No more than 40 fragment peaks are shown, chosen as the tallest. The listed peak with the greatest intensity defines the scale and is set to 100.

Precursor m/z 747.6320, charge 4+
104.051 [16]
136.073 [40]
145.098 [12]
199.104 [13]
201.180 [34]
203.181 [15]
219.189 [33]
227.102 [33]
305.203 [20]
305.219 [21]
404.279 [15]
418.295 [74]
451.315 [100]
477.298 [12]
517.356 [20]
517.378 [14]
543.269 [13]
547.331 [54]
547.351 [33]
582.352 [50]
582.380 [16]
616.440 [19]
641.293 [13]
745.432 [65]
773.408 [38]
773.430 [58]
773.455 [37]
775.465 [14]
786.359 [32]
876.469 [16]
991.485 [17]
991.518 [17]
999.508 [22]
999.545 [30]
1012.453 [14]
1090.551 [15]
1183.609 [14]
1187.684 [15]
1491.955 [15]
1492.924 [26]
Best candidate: (itraq8)-IEPEPEPSMVQQDIVDMYMK(itraq8) (prob. 0.99)
PTMs: an iTRAQ 8-plex tag on the N-terminus and an iTRAQ 8-plex tag on K20 | Formula: C117[13C]14H211N29[15N]2O41S3 | Share of listed intensity explained: 50% | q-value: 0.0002 | Stretches of unproven order: P3-E4, P5-E6, P7-S8, M9-I14
Interpreted peaks: y1 at 451.315 | y2 at 582.352 | y3 at 745.432 | y4 at 876.469 | y5 at 991.485 | y6 at 1090.551 | b1 at 418.295 | b2 at 547.331 | b4 at 773.430 | b6 at 999.545 | b8 at 1183.609 | internal EP at 227.102 | internal PEPSMV at 641.293 | immonium M at 104.051

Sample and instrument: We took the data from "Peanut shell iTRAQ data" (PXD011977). Sample origin: Arachis hypogaea. Experimental condition: run type: fraction series; material: shell; extract: high-pH reversed-phase peptide fraction; itraq channels: mixed treatment conditions. The proteins were cleaved with trypsin. MS/MS acquired on TripleTOF 5600.